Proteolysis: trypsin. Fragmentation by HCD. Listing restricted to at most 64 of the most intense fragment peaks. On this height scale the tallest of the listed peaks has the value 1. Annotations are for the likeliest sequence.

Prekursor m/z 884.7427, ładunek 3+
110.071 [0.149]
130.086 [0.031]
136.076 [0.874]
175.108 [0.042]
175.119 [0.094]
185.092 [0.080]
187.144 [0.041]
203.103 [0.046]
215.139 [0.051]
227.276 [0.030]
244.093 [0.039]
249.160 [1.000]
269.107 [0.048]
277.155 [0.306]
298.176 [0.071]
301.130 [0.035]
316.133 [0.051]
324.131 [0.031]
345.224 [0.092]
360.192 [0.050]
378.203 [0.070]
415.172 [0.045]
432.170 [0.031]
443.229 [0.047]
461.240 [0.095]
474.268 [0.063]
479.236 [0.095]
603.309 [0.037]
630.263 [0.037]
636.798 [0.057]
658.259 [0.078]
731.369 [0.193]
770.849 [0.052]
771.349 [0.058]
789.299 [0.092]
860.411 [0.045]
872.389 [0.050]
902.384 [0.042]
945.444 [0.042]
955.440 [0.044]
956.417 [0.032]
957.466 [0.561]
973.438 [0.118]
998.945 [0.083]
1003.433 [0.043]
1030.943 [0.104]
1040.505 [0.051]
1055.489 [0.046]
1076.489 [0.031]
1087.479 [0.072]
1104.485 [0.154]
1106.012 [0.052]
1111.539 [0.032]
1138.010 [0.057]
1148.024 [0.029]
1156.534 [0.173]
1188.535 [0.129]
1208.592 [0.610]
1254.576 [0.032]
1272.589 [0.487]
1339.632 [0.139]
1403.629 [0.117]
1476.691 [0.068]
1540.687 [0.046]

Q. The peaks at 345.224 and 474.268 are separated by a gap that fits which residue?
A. Gap: 129.044 | Match: glutamate (E) | Residue mass: 129.043

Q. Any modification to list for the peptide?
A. Affirmative: oxidation on M14.

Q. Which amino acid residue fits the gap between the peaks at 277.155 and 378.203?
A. The peaks are 101.048 apart, matching threonine (T) with residue mass 101.048.

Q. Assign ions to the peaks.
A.
m/z 110.071: imm H
m/z 136.076: imm Y
m/z 175.108: int TT-CO
m/z 175.119: y1
m/z 185.092: int TT-H2O
m/z 187.144: int IT-CO
m/z 203.103: int TT
m/z 215.139: int IT
m/z 244.093: int NE
m/z 249.160: a2
m/z 269.107: int HM
m/z 277.155: b2
m/z 301.130: int YH
m/z 316.133: int PAM(+15.99)
m/z 345.224: y3
m/z 360.192: b3-H2O
m/z 378.203: b3
m/z 415.172: int NYH
m/z 432.170: int YHM
m/z 461.240: b4-H2O
m/z 474.268: y4
m/z 479.236: y9++
m/z 603.309: y5
m/z 636.798: y12++
m/z 731.369: y7
m/z 770.849: y14++
m/z 771.349: y14++ isotope
m/z 860.411: y8
m/z 957.466: y9
m/z 998.945: y18-CH4SO++
m/z 1030.943: y18++
m/z 1040.505: y10-CH4SO
m/z 1055.489: y19-CH4SO++
m/z 1087.479: y19++
m/z 1106.012: y20-CH4SO++
m/z 1111.539: y11-CH4SO
m/z 1138.010: y20++
m/z 1156.534: y21-CH4SO++
m/z 1188.535: y21++
m/z 1208.592: y12-CH4SO
m/z 1254.576: y12-H2O
m/z 1272.589: y12
m/z 1339.632: y13-CH4SO
m/z 1403.629: y13
m/z 1476.691: y14-CH4SO
m/z 1540.687: y14

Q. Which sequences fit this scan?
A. YITTLNENYHMPAM(+15.99)PEGAEEGIR - confident, 99%